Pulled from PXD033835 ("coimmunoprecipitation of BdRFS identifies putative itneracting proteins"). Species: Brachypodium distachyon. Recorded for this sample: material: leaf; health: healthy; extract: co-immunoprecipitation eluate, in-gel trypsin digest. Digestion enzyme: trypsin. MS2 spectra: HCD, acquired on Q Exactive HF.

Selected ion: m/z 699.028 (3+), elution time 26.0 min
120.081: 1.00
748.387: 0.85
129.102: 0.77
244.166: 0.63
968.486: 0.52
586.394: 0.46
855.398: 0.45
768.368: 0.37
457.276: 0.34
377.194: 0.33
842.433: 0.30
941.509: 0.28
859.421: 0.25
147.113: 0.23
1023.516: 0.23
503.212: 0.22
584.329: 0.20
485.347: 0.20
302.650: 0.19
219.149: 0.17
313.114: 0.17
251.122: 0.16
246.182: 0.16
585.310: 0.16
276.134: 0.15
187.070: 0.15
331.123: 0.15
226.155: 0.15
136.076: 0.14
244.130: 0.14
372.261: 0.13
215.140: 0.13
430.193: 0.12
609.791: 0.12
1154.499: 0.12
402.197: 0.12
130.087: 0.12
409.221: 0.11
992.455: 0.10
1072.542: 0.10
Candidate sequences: {"GGNKEVLSGVMFQPFEEVK": "90%"}
Calculated mass: 2094.0456 Da | Share of listed intensity explained: 43% | Backbone bonds with an ion: 6 of 18 | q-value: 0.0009 | Protein: Ferritin (LOC100837024, I1IV67) | Position in protein: 43-61 | Observed mass: 2094.062 Da
Explained peaks: 147.11 (y1); 246.18 (y2); 748.39 (y6); 1023.52 (y8); 842.43 (b9); 941.51 (b10); 1072.54 (b11); 129.10 (y1-H2O); 130.09 (y1-NH3); 859.42 (y7-NH3); 244.13 (internal SGV); 503.21 (internal PFEE); 120.08 (imm(F))